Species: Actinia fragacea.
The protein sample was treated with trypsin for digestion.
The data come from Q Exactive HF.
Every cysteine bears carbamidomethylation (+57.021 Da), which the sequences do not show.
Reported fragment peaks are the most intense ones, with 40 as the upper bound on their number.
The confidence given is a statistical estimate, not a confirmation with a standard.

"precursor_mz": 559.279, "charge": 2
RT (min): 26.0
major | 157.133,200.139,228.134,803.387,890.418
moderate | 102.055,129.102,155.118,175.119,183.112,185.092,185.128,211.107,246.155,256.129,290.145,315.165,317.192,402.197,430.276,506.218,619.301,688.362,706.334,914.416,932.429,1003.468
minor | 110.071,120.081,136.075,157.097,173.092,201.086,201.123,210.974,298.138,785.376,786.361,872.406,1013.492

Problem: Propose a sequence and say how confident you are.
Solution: NLSPSISEDR
Assignment confidence: 99%

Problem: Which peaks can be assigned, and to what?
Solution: 175.119: y1 +R | 290.145: y2 +D | 506.218: y4 +SE | 619.301: y5 +I | 706.334: y6 +S | 803.387: y7 +P | 402.197: y7^2+ | 890.418: y8 +S | 228.134: b2 +NL | 315.165: b3 +S | 785.376: y7-H2O | 786.361: y7-NH3 | 872.406: y8-H2O | 211.107: b2-NH3 | 298.138: b3-NH3 | 200.139: a2 | 157.097: int. SP-CO | 183.112: int. LS-H2O | 185.092: int. SP | 201.123: int. LS | 102.055: immonium E

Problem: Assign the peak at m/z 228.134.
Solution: The ion at m/z 228.134 is b2, corresponding to the first 2 residues (NL), charge 1+.